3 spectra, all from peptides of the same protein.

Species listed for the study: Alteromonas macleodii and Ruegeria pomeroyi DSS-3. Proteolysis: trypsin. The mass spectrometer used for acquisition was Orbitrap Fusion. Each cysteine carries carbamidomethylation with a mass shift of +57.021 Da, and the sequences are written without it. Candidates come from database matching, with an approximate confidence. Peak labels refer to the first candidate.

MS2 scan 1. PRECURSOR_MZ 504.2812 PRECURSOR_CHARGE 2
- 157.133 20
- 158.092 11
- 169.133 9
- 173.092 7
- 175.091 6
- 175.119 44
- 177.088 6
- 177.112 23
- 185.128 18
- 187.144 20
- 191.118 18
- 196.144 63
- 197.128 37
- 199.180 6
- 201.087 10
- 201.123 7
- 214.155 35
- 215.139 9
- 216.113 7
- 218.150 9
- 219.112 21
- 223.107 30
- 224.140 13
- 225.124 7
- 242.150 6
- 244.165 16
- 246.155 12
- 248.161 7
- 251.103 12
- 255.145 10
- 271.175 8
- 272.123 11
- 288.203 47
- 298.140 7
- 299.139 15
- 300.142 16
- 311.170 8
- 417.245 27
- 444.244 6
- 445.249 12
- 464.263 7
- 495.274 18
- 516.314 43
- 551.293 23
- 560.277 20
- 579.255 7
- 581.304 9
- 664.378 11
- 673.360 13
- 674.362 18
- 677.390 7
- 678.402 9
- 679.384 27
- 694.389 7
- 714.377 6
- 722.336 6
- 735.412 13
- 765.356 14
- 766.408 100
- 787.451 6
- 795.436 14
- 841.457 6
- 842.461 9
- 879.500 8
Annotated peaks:
y1 175.119
y2 288.203
y3 417.245
y4 516.314
y6 766.408
y7 879.500
b2 242.150
y1-NH3 158.092
y2-NH3 271.175
b2-H2O 224.140
b2-NH3 225.124
b3-H2O 311.170
a2 214.155
parent-H2O²⁺ 495.274
Peptide: QISYVELR, probability 99%

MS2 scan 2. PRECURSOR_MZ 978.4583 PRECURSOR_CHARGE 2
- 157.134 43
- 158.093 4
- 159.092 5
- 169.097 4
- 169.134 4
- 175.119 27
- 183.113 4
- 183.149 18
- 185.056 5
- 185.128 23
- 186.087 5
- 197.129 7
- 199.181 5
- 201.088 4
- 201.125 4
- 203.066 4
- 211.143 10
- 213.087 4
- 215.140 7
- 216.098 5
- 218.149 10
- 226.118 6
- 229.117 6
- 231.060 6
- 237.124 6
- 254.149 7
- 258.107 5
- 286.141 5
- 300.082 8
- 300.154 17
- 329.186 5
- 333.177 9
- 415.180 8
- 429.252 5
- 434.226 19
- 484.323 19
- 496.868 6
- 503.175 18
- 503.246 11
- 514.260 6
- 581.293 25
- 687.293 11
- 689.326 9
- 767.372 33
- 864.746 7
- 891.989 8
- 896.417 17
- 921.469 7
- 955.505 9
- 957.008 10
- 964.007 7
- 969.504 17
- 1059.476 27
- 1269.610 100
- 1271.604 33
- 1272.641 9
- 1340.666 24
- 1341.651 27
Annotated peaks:
y2 218.149
y3 333.177
y4 434.226
y5 581.293
y6 767.372
y7 896.417
y8 1059.476
y10 1269.610
y11 1340.666
b2 185.128
b3 300.154
b4 415.180
b7 687.293
y2-NH3 201.125
a2 157.134
int. NA-CO 158.093
int. AP 169.097
int. PL-CO 183.149
int. DS-H2O 185.056
int. NA 186.087
int. DS 203.066
int. PL 211.143
int. LD 229.117
int. DD 231.060
int. PLYE 503.246
int. PLYEW 689.326
Imm-W 159.092
Peptide: ALDDSNAPLYEWFTDAK, probability 99%

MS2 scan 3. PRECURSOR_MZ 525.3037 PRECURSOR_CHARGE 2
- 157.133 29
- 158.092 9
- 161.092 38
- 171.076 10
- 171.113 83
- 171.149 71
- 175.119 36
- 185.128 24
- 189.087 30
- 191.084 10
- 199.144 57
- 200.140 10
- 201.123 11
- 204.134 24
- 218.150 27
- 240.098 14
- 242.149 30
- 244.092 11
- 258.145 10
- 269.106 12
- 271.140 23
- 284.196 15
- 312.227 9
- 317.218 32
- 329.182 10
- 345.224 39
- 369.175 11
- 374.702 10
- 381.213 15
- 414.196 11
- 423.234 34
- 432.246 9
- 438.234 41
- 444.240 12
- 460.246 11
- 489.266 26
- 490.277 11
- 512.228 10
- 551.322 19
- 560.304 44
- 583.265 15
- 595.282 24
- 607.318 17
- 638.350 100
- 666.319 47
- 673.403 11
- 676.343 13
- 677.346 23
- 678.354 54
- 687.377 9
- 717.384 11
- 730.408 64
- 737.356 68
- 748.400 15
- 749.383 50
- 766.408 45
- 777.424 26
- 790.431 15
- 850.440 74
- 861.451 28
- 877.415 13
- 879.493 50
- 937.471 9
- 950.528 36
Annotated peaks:
y2 218.150
y3 381.213
y4 438.234
y5 551.322
y6 638.350
y7 766.408
y8 879.493
y9 950.528
b2 171.113
b3 284.196
y2-H2O 200.140
y2-NH3 201.123
y7-H2O 748.400
y7-NH3 749.383
y7-H2O²⁺ 374.702
int. SLG 258.145
int. LQS 329.182
Peptide: VALQSLGYAK, probability 99%
Apparently also in the isolation window: VVIAAGDTFR, 2+, precursor 524.79. Ions: y1 175.119, b2 199.144, b3 312.227, y3 423.234, y5 595.282, y6 666.319, y7 737.356, y8 850.440

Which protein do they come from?
Propionate--CoA ligase (prpE, Q5LPB4, Ruegeria pomeroyi).

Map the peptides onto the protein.
ALDDSNAPLYEWFTDAK (34-50), QISYVELR (84-91), VALQSLGYAK (620-629).

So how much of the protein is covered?
The coverage comes to 35 of 629 residues, or 6%.